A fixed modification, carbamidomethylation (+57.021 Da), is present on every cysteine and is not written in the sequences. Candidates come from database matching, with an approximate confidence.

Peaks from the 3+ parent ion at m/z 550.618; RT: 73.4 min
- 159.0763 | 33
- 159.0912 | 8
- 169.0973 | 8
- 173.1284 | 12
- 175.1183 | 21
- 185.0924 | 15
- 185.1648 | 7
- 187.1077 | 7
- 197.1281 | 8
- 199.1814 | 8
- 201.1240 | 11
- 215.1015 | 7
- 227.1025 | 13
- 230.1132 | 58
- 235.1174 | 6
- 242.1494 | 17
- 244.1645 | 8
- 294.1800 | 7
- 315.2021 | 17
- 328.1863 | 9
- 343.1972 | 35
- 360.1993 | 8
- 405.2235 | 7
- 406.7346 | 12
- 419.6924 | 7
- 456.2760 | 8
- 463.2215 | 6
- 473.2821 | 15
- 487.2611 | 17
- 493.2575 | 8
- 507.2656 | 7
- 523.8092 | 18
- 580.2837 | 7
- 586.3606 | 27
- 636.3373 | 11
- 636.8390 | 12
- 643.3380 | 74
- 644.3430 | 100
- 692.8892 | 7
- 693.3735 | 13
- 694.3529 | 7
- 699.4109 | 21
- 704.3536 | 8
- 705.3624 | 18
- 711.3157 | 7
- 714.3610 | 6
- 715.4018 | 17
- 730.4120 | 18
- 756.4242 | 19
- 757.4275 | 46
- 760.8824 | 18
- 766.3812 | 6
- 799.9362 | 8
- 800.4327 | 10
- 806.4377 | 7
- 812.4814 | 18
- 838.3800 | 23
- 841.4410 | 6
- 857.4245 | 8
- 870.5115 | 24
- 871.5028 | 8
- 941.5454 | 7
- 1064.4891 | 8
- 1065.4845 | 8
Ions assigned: {"175.12": "y1 +R", "360.20": "y3 +QG", "473.28": "y4 +L", "586.36": "y5 +L", "715.40": "y6 +E", "406.73": "y7++ +P", "838.38": "b7", "419.69": "b7++", "1064.49": "b9 +PE", "580.28": "b10-H2O++", "159.09": "imm W", "1065.48": "b9 isotope"}
Sequence: GPRPWEDPELLQGR
Conf.: fairly high
Other contenders: nothing close
Modified residues: none | Calculated monoisotopic mass: 1648.8322 Da | Intensity explained: 16% | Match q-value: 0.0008 | Taxon: Cricetulus griseus | Precursor neutral mass: 1648.832 Da | Order not fixed by the main ion series: G1-D7, Q12-G13

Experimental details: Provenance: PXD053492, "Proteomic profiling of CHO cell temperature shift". The specimen is from Cricetulus griseus. Conditions of this sample: strain: CHO-K1 (monoclonal antibody producing); material: cells; medium: SFM-II; treatment: 37 °C (no shift). Protein cleavage by trypsin. These are HCD spectra acquired on Orbitrap Eclipse.